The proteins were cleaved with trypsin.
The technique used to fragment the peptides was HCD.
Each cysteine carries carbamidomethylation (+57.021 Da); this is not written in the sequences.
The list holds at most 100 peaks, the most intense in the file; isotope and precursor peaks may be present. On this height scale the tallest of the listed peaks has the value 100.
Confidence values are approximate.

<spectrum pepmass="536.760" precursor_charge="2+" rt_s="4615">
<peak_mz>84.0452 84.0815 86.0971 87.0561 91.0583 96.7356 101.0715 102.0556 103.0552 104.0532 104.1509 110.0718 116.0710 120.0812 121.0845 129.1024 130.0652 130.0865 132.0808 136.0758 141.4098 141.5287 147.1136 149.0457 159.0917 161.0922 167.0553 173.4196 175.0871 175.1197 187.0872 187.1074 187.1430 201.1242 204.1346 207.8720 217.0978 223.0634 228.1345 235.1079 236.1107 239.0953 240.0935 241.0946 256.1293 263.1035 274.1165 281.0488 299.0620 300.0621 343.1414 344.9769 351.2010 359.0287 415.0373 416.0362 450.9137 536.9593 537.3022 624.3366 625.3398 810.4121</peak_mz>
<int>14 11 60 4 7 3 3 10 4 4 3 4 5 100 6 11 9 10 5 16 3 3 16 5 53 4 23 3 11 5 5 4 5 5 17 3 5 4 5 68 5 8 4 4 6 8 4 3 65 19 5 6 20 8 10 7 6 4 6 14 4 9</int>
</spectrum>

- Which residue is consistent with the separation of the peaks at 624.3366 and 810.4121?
  The residue mass of tryptophan (W) is 186.0793, which matches the gap of 186.0755.

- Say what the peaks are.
  147.1136	y1
204.1346	y2
351.2010	y3
624.3366	y6
810.4121	y7
263.1035	b2
129.1024	y1-H2O
130.0865	y1-NH3
187.1074	y2-NH3
235.1079	a2
84.0815	immonium K-NH3
120.0812	immonium F
159.0917	immonium W
121.0845	immonium F 13C
236.1107	a2 13C
625.3398	y6 13C

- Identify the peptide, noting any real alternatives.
  DFWSSVFGK 0.99

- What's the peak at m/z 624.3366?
  At m/z 624.3366: y6, corresponding to the last 6 residues (SSVFGK), charge 1+.

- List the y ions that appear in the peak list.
  y1, y2, y3, y6 and y7.

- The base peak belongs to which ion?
  mz=120.0812; ion=immonium F; description=the immonium ion of phenylalanine

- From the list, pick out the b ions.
  b2.